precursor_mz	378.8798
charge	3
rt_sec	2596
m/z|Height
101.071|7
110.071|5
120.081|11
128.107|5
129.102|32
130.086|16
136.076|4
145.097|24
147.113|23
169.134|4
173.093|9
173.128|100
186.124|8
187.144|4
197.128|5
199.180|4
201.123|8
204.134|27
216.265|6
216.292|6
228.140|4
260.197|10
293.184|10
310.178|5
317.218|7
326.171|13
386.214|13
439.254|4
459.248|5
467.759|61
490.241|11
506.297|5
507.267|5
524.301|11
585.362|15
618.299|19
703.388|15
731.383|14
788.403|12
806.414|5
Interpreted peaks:
173.128  a_2
467.759  y_8(2+)
129.102  y_1-18
204.134  y_2
147.113  y_1
130.086  y_1-17
120.081  immonium F
490.241  int GRFE
524.301  y_9(2+)
186.124  y_2-18
201.123  b_2
317.218  y_3
101.071  immonium Q
459.248  y_8-17(2+)
Proposed peptides:
1) SLGRFEQLGK (prob. 99%)
Elemental formula: C50H83N15O15
Calculated monoisotopic mass: 1133.6193 Da
Intensity explained: 59%
Backbone bonds with an ion: 5 of 9
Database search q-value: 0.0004
Source protein: Fibronectin type III and SPRY domain-containing protein 1 (Fsd1, Q7TPM6)
Protein positions: 377-386
Measured neutral mass: 1133.618 Da
Order taken from the database: G3-Q7

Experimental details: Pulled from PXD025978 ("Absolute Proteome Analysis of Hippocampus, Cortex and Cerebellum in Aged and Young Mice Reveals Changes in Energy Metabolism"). The material is from Mus musculus. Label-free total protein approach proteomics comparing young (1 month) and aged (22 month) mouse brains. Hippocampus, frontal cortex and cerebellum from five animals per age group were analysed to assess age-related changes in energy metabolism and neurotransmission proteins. Experimental condition: strain: C57BL/10J; extract: SDS lysate, MED FASP LysC and trypsin digest. Proteins were cut into peptides with trypsin. Setup: Q Exactive HF, HCD.